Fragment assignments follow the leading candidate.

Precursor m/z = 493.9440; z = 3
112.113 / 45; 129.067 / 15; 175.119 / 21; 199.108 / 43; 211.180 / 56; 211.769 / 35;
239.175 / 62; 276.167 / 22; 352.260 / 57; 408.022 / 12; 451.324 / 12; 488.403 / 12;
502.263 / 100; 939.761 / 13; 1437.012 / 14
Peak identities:
ion	m/z
y(1) +R	175.12
y(2) +T	276.17
y(4) +PE	502.26
b(2) +(+26.02)-VI	239.18
b(3) +L	352.26
b(4) +V	451.32
a(2)	211.18
internal-GA	129.07
Candidate peptides: {"(+26.02)-VILVGNLGADPETR": "about even"}

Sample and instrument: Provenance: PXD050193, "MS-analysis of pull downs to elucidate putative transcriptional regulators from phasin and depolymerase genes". Species sampled: Cupriavidus necator H16. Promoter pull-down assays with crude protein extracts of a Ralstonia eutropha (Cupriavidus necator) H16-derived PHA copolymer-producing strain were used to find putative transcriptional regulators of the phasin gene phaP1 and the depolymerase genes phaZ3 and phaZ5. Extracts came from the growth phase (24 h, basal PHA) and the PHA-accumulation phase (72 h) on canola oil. The sample: strain: Re2058/pCB113 (derived from H16); material: promoter pull-down eluate from crude protein extract; medium: mineral salts medium with canola oil and urea; treatment: promoter DNA pull-down. Digestion protease: trypsin. Run on Q Exactive HF. Fragments with a clear isotope pattern were recalculated as singly charged ions.